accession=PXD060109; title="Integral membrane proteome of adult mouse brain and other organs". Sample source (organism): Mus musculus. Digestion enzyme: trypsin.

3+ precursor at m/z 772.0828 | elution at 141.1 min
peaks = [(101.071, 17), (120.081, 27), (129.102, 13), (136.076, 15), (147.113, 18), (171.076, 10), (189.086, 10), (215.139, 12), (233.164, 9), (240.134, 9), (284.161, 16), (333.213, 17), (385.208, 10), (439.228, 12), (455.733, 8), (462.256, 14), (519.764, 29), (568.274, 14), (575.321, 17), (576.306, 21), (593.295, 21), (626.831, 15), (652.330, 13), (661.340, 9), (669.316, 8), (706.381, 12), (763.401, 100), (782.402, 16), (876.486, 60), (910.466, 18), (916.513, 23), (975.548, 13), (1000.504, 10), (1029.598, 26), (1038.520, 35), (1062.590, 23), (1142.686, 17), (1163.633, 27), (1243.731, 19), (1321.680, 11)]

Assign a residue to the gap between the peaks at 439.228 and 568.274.
The gap equals 129.046 and corresponds to glutamate (E), which has a residue mass of 129.043.

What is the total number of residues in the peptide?
21 residues in total.

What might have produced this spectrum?
[Gln->pyro-Glu]-QKAQETLQQLTSVLGLMESVK
ID confidence: 0.99

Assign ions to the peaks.
101.071 = imm. Q, 129.102 = y1-H2O, 147.113 = y1, 215.139 = int. TL, 240.134 = b2, 333.213 = y3, 439.228 = b4, 455.733 = b8++, 462.256 = y4, 519.764 = b9++, 568.274 = b5, 576.306 = b10++, 593.295 = y5, 626.831 = b11++, 661.340 = b12-H2O++, 669.316 = b6, 706.381 = y6, 763.401 = y7, 782.402 = b7, 876.486 = y8, 910.466 = b8, 975.548 = y9, 1038.520 = b9, 1062.590 = y10, 1163.633 = y11, 1321.680 = b12-H2O
Likely also present: TSLTLLDLIWLEK (2+), giving 189.086 = b2, 575.321 = y4, 916.513 = y7, 1029.598 = y8, 1142.686 = y9, 1243.731 = y10